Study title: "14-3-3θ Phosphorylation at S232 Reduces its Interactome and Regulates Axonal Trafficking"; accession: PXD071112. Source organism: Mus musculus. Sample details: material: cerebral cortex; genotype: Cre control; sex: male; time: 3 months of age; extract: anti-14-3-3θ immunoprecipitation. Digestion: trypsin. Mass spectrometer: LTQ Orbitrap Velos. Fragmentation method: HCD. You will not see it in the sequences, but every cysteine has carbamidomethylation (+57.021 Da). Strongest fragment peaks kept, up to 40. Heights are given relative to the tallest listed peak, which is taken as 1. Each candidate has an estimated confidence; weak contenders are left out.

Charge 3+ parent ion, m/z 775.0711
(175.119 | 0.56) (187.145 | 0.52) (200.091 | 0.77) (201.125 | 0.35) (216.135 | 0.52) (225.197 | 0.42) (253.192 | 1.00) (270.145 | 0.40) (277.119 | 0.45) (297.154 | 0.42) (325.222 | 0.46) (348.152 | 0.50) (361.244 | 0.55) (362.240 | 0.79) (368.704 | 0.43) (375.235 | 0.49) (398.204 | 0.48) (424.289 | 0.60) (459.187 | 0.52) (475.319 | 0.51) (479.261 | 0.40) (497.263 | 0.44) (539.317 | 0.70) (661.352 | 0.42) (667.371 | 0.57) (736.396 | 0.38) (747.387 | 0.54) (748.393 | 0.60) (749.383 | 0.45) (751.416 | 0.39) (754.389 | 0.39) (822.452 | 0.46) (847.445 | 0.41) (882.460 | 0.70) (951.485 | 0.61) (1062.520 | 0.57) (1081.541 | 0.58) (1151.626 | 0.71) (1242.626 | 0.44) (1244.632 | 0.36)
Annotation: 362.240 [y3]; 475.319 [y4]; 751.416 [y6]; 822.452 [y7]; 1242.626 [y10]; 325.222 [b3]; 424.289 [b4]; 539.317 [b5]; 667.371 [b6]; 882.460 [b8]; 1081.541 [b10]; 1244.632 [b11]; 1062.520 [y9-NH3]; 736.396 [b7-H2O]; 368.704 [b7-H2O^2+]; 348.152 [internal EAF]
Sequence: (+26)-KGIVDQSQQAYQEAFEISKK
Assignment confidence: 40%